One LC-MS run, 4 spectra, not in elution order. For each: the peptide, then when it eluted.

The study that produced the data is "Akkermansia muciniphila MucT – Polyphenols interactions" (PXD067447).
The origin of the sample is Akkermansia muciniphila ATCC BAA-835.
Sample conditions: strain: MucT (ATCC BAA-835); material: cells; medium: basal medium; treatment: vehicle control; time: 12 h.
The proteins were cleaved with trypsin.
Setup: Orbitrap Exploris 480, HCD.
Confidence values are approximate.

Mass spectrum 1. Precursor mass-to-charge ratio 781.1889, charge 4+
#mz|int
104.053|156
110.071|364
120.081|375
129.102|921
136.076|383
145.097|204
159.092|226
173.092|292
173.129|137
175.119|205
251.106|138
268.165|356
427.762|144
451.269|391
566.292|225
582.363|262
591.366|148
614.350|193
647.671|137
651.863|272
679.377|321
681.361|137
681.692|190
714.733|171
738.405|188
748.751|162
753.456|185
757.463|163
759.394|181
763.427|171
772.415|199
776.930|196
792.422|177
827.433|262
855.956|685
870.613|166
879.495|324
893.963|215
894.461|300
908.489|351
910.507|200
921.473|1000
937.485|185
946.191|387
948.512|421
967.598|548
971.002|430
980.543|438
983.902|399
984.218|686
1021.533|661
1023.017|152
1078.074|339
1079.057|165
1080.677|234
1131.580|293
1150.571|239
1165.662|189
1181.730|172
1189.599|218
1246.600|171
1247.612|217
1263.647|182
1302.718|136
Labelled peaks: 104.053: imm M, 110.071: imm H, 136.076: imm Y, 145.097: a2, 173.092: b2, 175.119: y1, 268.165: b3-H2O, 427.762: b8^2, 451.269: y3, 566.292: y4, 582.363: b11-H2O^2, 591.366: b11^2, 647.671: y17^3, 651.863: y11^2, 679.377: y5, 681.361: y18^3, 681.692: y18^3+i, 714.733: b20^3, 757.463: b7, 763.427: y27^4, 776.930: precursor-NH3^4, 827.433: y14^2, 855.956: y15^2, 879.495: y7, 908.489: y24^3, 910.507: b17^2, 921.473: y16^2, 946.191: y25^3, 967.598: b9, 971.002: y17^2, 980.543: y8, 983.902: y26^3, 1021.533: y18^2, 1078.074: y19^2, 1080.677: b10, 1165.662: y10, 1181.730: b11, 1302.718: y11
Peptide matches:
1. ATLITRTPIITVMGHVDHGKTSLLDYIR | 0.99
RT (min): 37.0

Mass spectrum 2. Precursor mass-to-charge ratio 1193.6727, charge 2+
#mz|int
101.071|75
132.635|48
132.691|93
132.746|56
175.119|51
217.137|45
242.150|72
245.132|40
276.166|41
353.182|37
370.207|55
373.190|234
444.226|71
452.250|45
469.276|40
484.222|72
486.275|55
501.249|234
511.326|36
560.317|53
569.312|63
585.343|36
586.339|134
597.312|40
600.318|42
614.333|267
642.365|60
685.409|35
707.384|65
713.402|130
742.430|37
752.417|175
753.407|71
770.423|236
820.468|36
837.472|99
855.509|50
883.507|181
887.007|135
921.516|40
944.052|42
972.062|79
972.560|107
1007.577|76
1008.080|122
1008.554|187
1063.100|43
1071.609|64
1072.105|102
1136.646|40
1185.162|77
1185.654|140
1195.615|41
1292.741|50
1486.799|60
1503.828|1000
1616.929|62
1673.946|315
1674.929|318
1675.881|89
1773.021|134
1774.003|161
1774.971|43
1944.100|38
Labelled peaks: 101.071: imm Q, 175.119: y1, 217.137: a2, 242.150: internal LQ, 245.132: b2, 276.166: y2, 370.207: internal LQAG, 373.190: b3, 444.226: b4, 484.222: b5-NH3, 501.249: b5, 560.317: y5, 586.339: a6, 597.312: b6-NH3, 614.333: b6, 685.409: a7, 707.384: y6, 713.402: b7, 742.430: a8, 752.417: y14^2, 770.423: b8, 820.468: y7, 837.472: y16^2, 855.509: a9, 883.507: b9, 887.007: y17^2, 921.516: y8, 972.062: y19^2, 972.560: y19^2+i, 1007.577: y20^2, 1008.080: y20^2+i, 1008.554: y9, 1063.100: y21-NH3^2, 1071.609: y21^2, 1072.105: y21^2+i, 1136.646: y10, 1185.162: precursor-NH3^2, 1185.654: precursor-NH3^2+i, 1292.741: y12, 1486.799: y14-NH3, 1503.828: y14, 1616.929: y15, 1673.946: y16, 1773.021: y17
Peptide matches:
1. MLQAGIVGLPNVGKSTLFNAVTR | 0.99
RT (min): 39.3

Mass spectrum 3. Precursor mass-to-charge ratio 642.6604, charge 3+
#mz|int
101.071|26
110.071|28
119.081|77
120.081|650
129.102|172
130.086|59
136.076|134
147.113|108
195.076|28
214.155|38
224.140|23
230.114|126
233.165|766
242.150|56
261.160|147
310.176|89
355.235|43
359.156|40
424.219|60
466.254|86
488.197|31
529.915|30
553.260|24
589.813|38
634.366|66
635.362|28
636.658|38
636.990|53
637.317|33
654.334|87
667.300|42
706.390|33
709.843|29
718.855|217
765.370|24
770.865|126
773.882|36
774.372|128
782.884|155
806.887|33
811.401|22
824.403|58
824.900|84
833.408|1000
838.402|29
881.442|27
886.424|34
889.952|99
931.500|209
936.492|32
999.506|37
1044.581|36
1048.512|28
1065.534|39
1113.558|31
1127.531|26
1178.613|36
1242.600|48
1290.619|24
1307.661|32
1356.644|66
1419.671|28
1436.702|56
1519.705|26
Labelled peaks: 101.071: imm Q, 120.081: imm F, 129.102: y1-H2O, 130.086: y1-NH3, 136.076: imm Y, 147.113: y1, 230.114: internal TQ, 233.165: a2, 261.160: b2, 310.176: y2, 359.156: internal TQE, 424.219: y3, 488.197: internal TQEE, 553.260: y4, 589.813: y9^2, 636.658: precursor-H2O^3, 636.990: precursor-H2O^3+i, 654.334: y10^2, 667.300: y5, 709.843: y11-H2O^2, 718.855: y11^2, 773.882: y12-H2O^2, 774.372: y12-NH3^2, 782.884: y12^2, 824.403: y13-H2O^2, 824.900: y13-NH3^2, 833.408: y13^2, 889.952: y14^2, 936.492: y7, 1048.512: y8-NH3, 1065.534: y8, 1178.613: y9, 1307.661: y10, 1419.671: y11-NH3, 1436.702: y11
Peptide matches:
1. FITQEEIERINENYK | 0.99
RT (min): 29.1

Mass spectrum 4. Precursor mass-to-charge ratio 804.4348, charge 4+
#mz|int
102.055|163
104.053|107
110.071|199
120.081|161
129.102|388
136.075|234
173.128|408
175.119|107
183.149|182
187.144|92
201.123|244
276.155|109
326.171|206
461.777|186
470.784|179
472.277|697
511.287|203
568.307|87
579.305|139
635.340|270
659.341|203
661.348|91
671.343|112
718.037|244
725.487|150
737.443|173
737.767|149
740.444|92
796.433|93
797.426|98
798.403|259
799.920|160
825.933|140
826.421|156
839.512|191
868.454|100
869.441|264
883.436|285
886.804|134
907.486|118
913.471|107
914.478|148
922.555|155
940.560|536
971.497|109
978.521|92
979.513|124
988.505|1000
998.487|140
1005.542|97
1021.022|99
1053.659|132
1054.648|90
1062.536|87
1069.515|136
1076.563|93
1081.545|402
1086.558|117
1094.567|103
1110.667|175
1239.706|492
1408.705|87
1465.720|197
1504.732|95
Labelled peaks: 102.055: imm E, 129.102: y1-H2O, 136.075: imm Y, 173.128: a2, 201.123: b2, 276.155: y2, 326.171: internal PID, 461.777: b9-H2O^2, 470.784: b9^2, 472.277: y4, 511.287: internal PIDGK, 568.307: internal PIDGKG, 635.340: y5, 659.341: y18^3, 798.403: y6, 799.920: precursor-H2O^4, 825.933: y15^2, 839.512: b8, 869.441: y7, 883.436: y16^2, 922.555: b9-H2O, 940.560: b9, 979.513: y18-H2O^2, 988.505: y18^2, 998.487: y8, 1005.542: y28^3, 1069.515: y9, 1081.545: y20^2, 1110.667: b11, 1239.706: b12, 1408.705: y12, 1465.720: y13
Peptide matches:
1. SLLGRVVNTLGEPIDGKGPIEAEAYYPVEK | 0.98
RT (min): 38.6